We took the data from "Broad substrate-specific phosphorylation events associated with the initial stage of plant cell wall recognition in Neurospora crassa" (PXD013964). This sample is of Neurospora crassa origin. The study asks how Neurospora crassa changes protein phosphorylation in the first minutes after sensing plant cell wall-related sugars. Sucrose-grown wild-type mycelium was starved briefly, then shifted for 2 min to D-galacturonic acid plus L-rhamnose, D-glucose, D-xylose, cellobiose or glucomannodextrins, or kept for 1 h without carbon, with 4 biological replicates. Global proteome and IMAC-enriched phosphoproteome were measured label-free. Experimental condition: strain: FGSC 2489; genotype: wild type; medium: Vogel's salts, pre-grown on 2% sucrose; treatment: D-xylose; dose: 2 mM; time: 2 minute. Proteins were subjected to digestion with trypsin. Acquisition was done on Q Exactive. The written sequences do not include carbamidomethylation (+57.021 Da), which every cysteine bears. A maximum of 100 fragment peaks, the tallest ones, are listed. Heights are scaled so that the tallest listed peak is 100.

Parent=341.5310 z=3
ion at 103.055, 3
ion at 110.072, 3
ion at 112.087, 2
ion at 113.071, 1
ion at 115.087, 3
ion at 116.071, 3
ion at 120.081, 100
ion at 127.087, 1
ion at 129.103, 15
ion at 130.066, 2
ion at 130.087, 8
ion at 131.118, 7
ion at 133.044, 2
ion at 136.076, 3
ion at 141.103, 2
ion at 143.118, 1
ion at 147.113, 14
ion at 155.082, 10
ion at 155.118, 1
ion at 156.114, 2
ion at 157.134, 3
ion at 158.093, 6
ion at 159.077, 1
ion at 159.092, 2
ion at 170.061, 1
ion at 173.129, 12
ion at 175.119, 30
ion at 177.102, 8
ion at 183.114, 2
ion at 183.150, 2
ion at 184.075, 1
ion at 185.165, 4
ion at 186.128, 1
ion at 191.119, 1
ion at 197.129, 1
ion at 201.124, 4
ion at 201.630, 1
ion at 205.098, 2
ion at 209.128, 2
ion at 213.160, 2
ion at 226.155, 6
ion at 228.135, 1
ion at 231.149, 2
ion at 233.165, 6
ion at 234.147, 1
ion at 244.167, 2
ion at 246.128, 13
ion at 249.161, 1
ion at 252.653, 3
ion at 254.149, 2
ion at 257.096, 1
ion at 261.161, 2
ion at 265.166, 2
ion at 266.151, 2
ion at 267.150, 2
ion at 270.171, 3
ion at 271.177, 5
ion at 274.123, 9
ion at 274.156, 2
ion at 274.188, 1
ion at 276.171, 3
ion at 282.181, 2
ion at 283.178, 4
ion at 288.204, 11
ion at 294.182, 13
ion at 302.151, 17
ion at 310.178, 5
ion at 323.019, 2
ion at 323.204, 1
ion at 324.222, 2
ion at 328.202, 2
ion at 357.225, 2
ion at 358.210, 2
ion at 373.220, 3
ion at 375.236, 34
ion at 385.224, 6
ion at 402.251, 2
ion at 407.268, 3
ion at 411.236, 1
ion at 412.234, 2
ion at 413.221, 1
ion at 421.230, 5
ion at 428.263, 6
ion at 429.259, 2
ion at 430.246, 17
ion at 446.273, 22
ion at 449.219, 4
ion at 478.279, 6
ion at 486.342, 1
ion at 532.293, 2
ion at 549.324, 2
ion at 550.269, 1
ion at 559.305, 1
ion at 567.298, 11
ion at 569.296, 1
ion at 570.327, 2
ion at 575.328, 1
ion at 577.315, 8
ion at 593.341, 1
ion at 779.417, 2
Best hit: KPGFFASLR
P(correct): 99%
Other candidates: none
Chemical formula: C49H75N13O11
Precursor mass error: +0.3 ppm
Bonds covered: 7 of 8
From protein: MARVEL domain-containing protein (NCU03735, Q1K7X4)
Location: 195-203
Protein's organism: Neurospora crassa
Stretches of unproven order: K1-P2
Peaks accounted for:
112.087 → imm(R-NH3)
120.081 → imm(F)
127.087 → int(PG-CO)
155.082 → int(PG)
158.093 → y1-NH3
159.077 → int(AS)
173.129 → int(SL-CO)
175.119 → y1
177.102 → int(GF-CO)
183.114 → int(SL-H2O)
201.124 → int(SL)
205.098 → int(GF)
209.128 → b2-NH3
226.155 → b2
265.166 → b3-H2O
266.151 → b3-NH3
271.177 → y2-NH3
283.178 → b3
288.204 → y2
302.151 → int(PGF)
357.225 → y3-H2O
358.210 → y3-NH3
375.236 → y3
402.251 → a4
412.234 → b4-H2O
413.221 → b4-NH3
428.263 → y4-H2O
430.246 → b4
446.273 → y4
449.219 → int(PGFF)
549.324 → a5
559.305 → b5-H2O
575.328 → y5-H2O
577.315 → b5
593.341 → y5
779.417 → y7-H2O